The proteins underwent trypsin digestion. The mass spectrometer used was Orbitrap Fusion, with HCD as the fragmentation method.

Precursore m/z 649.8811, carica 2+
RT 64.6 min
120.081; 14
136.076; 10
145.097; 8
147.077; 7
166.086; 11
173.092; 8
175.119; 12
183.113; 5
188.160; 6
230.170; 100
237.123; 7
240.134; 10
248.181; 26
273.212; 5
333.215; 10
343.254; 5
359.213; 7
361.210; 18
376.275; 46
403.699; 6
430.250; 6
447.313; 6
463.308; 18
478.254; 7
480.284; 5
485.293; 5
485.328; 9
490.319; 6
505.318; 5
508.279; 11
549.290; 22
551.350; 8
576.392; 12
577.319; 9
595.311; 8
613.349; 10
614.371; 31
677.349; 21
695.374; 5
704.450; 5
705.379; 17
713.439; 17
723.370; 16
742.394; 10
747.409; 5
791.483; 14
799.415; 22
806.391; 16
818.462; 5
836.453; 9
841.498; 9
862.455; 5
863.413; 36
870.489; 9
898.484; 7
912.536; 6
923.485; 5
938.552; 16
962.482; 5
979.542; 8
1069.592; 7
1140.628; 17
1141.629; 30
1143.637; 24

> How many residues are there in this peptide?
Peptide length = 7 residues.

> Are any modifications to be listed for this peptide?
Modified: yes (a TMT 6/10/11-plex tag on the N-terminus and a TMT 6/10/11-plex tag on K7).

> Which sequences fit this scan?
#1 (tmt)-MFSQLSK(tmt), probability 0.99

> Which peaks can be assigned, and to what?
376.275: y1
463.308: y2
576.392: y3
704.450: y4
791.483: y5
938.552: y6
361.210: b1
508.279: b2
595.311: b3
723.370: b4
836.453: b5
923.485: b6
333.215: a1
480.284: a2
695.374: a4
120.081: Imm-F
230.170: tag ion